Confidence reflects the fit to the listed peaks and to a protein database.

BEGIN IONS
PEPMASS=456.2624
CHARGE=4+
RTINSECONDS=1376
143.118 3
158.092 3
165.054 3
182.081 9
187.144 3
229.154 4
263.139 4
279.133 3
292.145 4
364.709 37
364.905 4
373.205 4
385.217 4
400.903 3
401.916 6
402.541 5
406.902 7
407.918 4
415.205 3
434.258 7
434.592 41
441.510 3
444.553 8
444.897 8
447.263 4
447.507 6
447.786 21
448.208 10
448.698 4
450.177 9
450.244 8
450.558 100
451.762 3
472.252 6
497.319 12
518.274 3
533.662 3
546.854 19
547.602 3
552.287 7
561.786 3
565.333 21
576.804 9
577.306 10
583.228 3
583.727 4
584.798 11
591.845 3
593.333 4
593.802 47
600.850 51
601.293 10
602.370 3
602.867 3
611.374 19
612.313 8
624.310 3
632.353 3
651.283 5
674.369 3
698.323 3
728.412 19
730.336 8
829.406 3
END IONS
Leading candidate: RLDSEEVVPGRRPKAL, probability 90%
Modifications: none
Molecular formula: C78H136N26O24
Monoisotopic mass: 1821.0221 Da
Mass error: -0.9 ppm
Share of listed intensity explained: 19%
Neutral mass: 1821.020 Da
Ions assigned:
292.145: b5-H2O(2+)
364.905: y10(3+)
385.217: b3
407.918: y11(3+)
415.205: b7(2+)
447.786: y8(2+)
451.762: precursor-H2O(4+)
472.252: b4
497.319: y9(2+)
546.854: y10(2+)
601.293: b5
602.370: y11-H2O(2+)
602.867: y11-NH3(2+)
611.374: y11(2+)
730.336: b6
829.406: b7

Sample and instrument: Source species: Chlamydomonas reinhardtii. The sample: run type: fraction series; strain: UTEX 90; material: whole-cell native extract; treatment: DSSO crosslinking (0.5 mM, 1 hour); extract: size exclusion chromatography fraction of native extract; fraction: SEC fraction 14. The digest was prepared with chymotrypsin. Instrument and fragmentation method: Orbitrap Fusion Lumos, CID.